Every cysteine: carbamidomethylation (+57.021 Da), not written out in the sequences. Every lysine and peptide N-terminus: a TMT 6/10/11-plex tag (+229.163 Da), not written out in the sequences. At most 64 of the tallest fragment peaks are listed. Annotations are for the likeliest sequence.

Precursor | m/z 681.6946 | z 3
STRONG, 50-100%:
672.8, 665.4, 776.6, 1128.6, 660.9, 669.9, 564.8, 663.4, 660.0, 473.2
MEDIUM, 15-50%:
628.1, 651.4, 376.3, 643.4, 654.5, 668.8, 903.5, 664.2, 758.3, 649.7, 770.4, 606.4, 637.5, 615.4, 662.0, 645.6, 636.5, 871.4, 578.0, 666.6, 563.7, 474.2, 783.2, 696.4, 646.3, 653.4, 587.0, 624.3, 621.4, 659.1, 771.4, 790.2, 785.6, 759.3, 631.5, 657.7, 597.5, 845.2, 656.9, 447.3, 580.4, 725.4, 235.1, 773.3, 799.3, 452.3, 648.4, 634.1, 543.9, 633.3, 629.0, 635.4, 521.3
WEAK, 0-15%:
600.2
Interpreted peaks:
mz,ion
376.3,y1
447.3,y2
651.4,y4
643.4,y10²⁺
600.2,b4
758.3,b6
615.4,b11²⁺
725.4,b13²⁺
799.3,b14²⁺
633.3,y4-H2O
521.3,b9-H2O²⁺
606.4,b11-H2O²⁺
587.0,y9²⁺ or b10²⁺
871.4,y6 or b7
759.3,b6 isotope
Suggested sequence: AALDGTP(ox)GMIGYGM(ox)AK (confidence 0.25) / AALDGTPGM(ox)IGYGM(ox)AK (confidence 0.15) / something unlisted (confidence 0.60)
Observed mass: 2042.062 Da

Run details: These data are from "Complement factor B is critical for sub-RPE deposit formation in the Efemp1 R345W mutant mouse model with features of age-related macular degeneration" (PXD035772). The sample under study is from Mus musculus. Proteins were proteolysed with trypsin. MS/MS on Orbitrap Fusion Lumos, fragmentation by CID. Expect fragment mass errors of up to 0.5 m/z.